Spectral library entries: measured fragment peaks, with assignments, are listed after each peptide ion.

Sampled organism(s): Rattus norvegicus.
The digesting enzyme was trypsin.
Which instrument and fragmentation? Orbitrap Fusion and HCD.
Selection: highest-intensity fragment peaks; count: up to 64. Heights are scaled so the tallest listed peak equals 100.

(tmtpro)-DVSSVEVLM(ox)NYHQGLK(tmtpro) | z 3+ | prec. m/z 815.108
120.0807	12.8
136.0756	39.3 [Imm-Y]
173.4989	13.1
175.1188	4.3
187.0712	7.5
201.1230	5.3
216.0977	15.1
221.0919	10.5
226.0821	9.4
230.1701	18.9
232.1767	3.7
233.1801	7.1
241.0818	5.0
244.0926	13.6
247.1076	3.6
259.0922	7.8
265.1183	4.2
275.1023	3.6
283.1438	4.1
305.2142	14.6 [tag ion]
316.1721	3.6
323.2251	4.9
328.1136	18.0
345.1400	11.5
350.1343	12.1
373.1351	7.8
373.6855	8.1
388.2875	6.8
391.2624	6.6
398.2477	3.8
418.2983	7.7
419.2570	80.8
420.2411	7.9 [b1]
429.1613	5.9
430.2274	4.9
451.3196	92.7 [y1]
457.1564	3.7
471.7458	12.7
480.7512	18.3
548.3723	7.2
602.2939	25.5
606.3425	3.6 [b3]
614.3828	65.3
621.4248	11.8 [y3]
631.3367	17.1
635.4045	8.0
746.3635	100.0
749.4838	5.2 [y4]
761.4511	30.9
806.9021	3.7
859.4475	45.6
886.5439	3.9 [y5]
890.4939	7.3
916.4705	4.3
921.4846	9.4 [b6]
942.4839	11.3
947.5153	19.7
960.4954	17.7
1020.5529	5.3 [b7]
1074.5378	7.1
1110.5796	6.8
1203.5802	6.4
1332.6233	6.7
1333.6277	7.2
P(correct): 0.99

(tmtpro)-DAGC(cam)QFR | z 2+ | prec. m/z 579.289
120.0807	8.8 [Imm-F]
158.0922	13.3 [y1-NH3]
173.5012	7.8
175.1188	31.8 [y1]
190.0973	3.7
198.0868	2.2
230.1700	6.9
231.1126	3.2
233.1799	2.4
263.1058	2.5
272.1716	5.1
274.6531	4.7
283.1666	3.5
289.0963	10.7 [C(cam)Q internal]
305.1606	7.7 [y2-NH3]
305.2138	4.0 [tag ion]
309.1640	2.4
322.1872	7.4 [y2]
326.1461	2.2
346.1180	4.0 [GC(cam)Q internal]
415.2085	3.1
416.1920	3.9
417.1544	4.3 [AGC(cam)Q internal]
418.2978	2.0
420.2411	20.0 [b1]
433.2193	3.0 [y3-NH3]
450.2453	4.2 [y3]
491.2781	10.1 [b2]
533.7820	3.8
548.2994	16.9 [b3]
558.2756	2.0
564.2226	3.3
570.7743	2.0 [parent-NH3²⁺]
576.2233	2.1
593.2502	3.0 [y4-NH3]
617.3208	4.4
647.3256	3.2
667.2971	4.4 [y5]
680.3350	6.1 [a4]
708.3298	11.4 [b4]
721.3072	5.7 [y6-NH3]
725.3569	4.3
738.3345	100.0 [y6]
745.3796	2.0
808.3938	3.4 [a5]
836.3363	2.7
836.3882	10.1 [b5]
853.3615	2.1
910.3831	2.1
925.3949	4.1
928.4060	7.0
979.4068	8.0
980.4066	8.7
982.4171	6.1
984.4230	4.2
985.4253	10.9
996.4329	23.5
997.4323	41.6
1000.4423	33.2
1002.4506	46.3
1025.4277	2.5
1027.4351	3.5
1030.4437	2.5
1031.4471	3.3
P(correct): 0.99

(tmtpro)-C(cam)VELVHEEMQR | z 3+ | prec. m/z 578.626
158.0923	5.8 [y1-NH3]
166.0610	3.1
173.4978	7.3
173.5025	3.6
175.1189	26.3 [y1]
209.1395	3.0 [VH-CO internal]
219.1285	3.2
229.1181	4.1 [VE internal]
230.1701	5.0
233.1260	3.0
237.1233	6.3
237.1345	6.7 [VH internal]
239.1137	5.6 [HE-CO internal]
248.1937	3.2
249.0979	4.3 [HE-H2O internal]
260.1061	5.6 [MQ internal]
267.1084	15.3 [HE internal]
268.6626	6.1
269.1242	4.6
286.1508	9.4 [y2-NH3]
303.1774	5.2 [y2]
305.2142	9.3 [tag ion]
322.2408	5.5
323.2248	5.8
347.1815	5.5
366.1772	4.0 [VHE internal]
374.2357	5.9
378.1406	6.2 [HEE-H2O internal]
389.1487	4.5 [EMQ internal]
396.1511	8.2 [HEE internal]
397.1739	3.5
400.1644	3.3
415.1843	52.5 [y6²⁺]
434.2177	21.9 [y3]
437.2497	4.4 [a1]
451.3198	5.9
465.2446	53.8 [b1]
521.7866	6.2 [b6²⁺]
527.1913	4.1 [HEEM internal]
536.3177	7.5 [a2]
545.2491	4.0 [y4-H2O]
559.3477	3.4
563.2600	34.5 [y4]
564.3130	41.2 [b2]
572.9564	3.8
586.3087	3.7 [b7²⁺]
650.8295	6.4 [b8²⁺]
655.2498	4.4
665.3608	9.7 [a3]
674.2913	9.0 [y5-H2O]
692.3024	67.7 [y5]
692.3544	3.9
693.3553	100.0 [b3]
778.4445	10.2 [a4]
805.4373	3.0
806.4393	48.4 [b4]
812.3351	8.4 [y6-NH3]
829.3613	73.8 [y6]
877.5131	3.0 [a5]
905.5073	19.3 [b5]
928.4294	26.6 [y7]
1041.5133	12.7 [y8]
1170.5562	12.1 [y9]
1269.6235	6.7 [y10]
P(correct): 0.99

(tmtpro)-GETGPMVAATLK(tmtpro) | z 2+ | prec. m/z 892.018
136.0759	5.8
173.1494	6.7
173.4993	53.0
175.1190	13.5
179.1696	5.5
226.1185	7.0
230.1703	51.9
232.1771	12.0
233.1803	26.8
248.1936	8.1
255.0973	9.8
304.2108	5.7
305.2144	39.8 [tag ion]
323.2248	25.9
362.2356	16.2 [b1]
373.7036	9.8
380.1926	8.7
388.2879	10.4
390.3037	10.7
391.1941	7.5
418.2987	21.3
420.2416	6.6
451.3197	100.0 [y1]
463.2831	21.3 [a2]
491.2784	41.7 [b2]
517.3666	10.2
548.3726	11.3
564.4037	43.0 [y2]
592.3255	31.7 [b3]
615.3209	6.8
619.3020	7.8
631.3365	6.4 [b4-H2O]
649.3470	36.0 [b4]
665.4514	35.5 [y3]
683.3859	5.5
736.4880	32.5 [y4]
746.3989	5.5 [b5]
807.5253	41.9 [y5]
849.4454	18.2 [a6]
871.1581	6.6
877.4401	51.4 [b6]
883.0141	10.5 [parent-H2O²⁺]
906.5933	13.5 [y6]
914.4319	7.8
948.5127	17.1 [a7]
971.1739	5.5
976.5087	54.5 [b7]
1047.5452	39.4 [b8]
1084.5413	5.7
1118.5831	19.8 [b9]
1134.6816	11.8 [y8]
1191.7067	14.8 [y9]
1201.6190	8.2 [b10-H2O]
1219.6282	23.4 [b10]
1292.7538	9.1 [y10]
1314.7007	7.7 [b11-H2O]
1332.7080	9.9 [b11]
1367.6912	10.8
1533.3679	6.1
1621.8905	13.3
1622.8876	29.0
1625.8994	18.1
1626.9011	24.3
1627.9028	26.7
P(correct): 0.99

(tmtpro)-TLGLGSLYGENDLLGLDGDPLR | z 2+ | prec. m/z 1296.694
158.0923	2.6 [y1-NH3]
172.0603	1.7
173.4967	6.2
173.5015	15.8
175.1188	21.3 [y1]
183.1490	3.6 [PL-CO internal]
211.1440	2.7 [PL internal]
230.1702	6.0
232.1765	1.6
233.1802	3.1
259.0919	5.2
271.1764	2.2 [y2-NH3]
298.1878	1.6
301.1027	1.9
305.2141	8.3 [tag ion]
362.2357	5.8
368.2287	10.1 [y3-NH3]
376.2874	1.9
378.2670	2.3 [a1]
385.2554	100.0 [y3]
388.2504	1.6
388.2868	2.0
404.2826	1.6
406.2616	18.3 [b1]
430.1451	9.2
434.2563	2.0
442.7891	1.6
451.3195	6.7
464.1741	1.6 [YGEN internal]
491.3503	2.0 [a2]
519.3450	8.7 [b2]
521.9066	1.6
543.2285	6.3
547.3398	1.5
557.3032	20.8 [y5]
576.3668	12.8 [b3]
611.3492	2.6
613.2719	1.9
614.2659	8.6
661.4554	3.1 [a4]
672.3295	4.0 [y6]
685.3017	4.7
689.4506	7.3 [b4]
725.3582	3.9
746.4715	3.3 [b5]
805.5092	4.0 [a6]
815.4937	2.2 [b6-H2O]
833.5032	5.5 [b6]
842.4356	3.5 [y8]
844.4382	1.7
918.5948	1.7 [a7]
928.5760	2.0 [b7-H2O]
943.4631	1.7 [y18-H2O²⁺]
946.5880	4.3 [b7]
1004.4771	1.6
1068.6035	8.8 [y10]
1109.6503	3.7 [b8]
1172.5309	3.3
1288.1825	2.6 [parent-NH3²⁺]
1483.7413	1.7 [y14]
1524.7865	1.7 [b12]
1582.8158	1.5
1647.8069	1.8
1709.6576	1.6
P(correct): 0.99

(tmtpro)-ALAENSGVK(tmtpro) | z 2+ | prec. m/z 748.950
173.1498	6.2
173.4985	14.8
175.1565	4.7
179.1699	5.4
230.1703	55.0
232.1770	14.5
233.1805	20.6
248.1940	14.0
250.2003	5.7
305.2146	51.8 [tag ion]
348.2567	29.3 [a1]
374.2360	46.6
376.2516	88.0 [b1]
388.2881	18.1
392.2463	11.1
434.2568	10.2
451.3199	100.0 [y1]
461.3406	6.4 [a2]
489.3355	49.6 [b2]
522.3572	8.5
538.3519	7.9
550.3885	11.6 [y2]
560.3728	33.8 [b3]
566.3545	5.3
607.4098	26.0 [y3]
615.3604	7.0
620.3208	39.2
624.3655	5.5
651.4358	5.9
661.4207	6.5 [a4]
683.4034	7.2
683.7372	11.7
689.4133	28.8 [b4]
689.7404	4.8
694.4417	25.7 [y4]
740.4387	5.8 [parent-NH3²⁺]
803.4581	22.8 [b5]
808.4847	24.2 [y5]
819.4898	19.0
837.9879	5.5
846.4155	4.7
877.5309	19.4
890.4896	14.6 [b6]
937.5273	12.7 [y6]
944.0286	5.2
945.0355	9.3
947.5115	18.7 [b7]
953.5397	6.2
956.5493	4.9
959.5001	5.3
1008.5647	17.6 [y7]
1018.5841	8.2 [a8]
1046.5791	20.9 [b8]
1121.6489	12.7 [y8]
1192.6866	5.4
1267.7290	6.1
1318.7371	4.8
1319.7363	5.7
1324.7483	5.5
1335.7556	15.4
1336.7539	39.4
1339.7668	23.1
1340.7678	23.9
1341.7747	31.8
P(correct): 0.99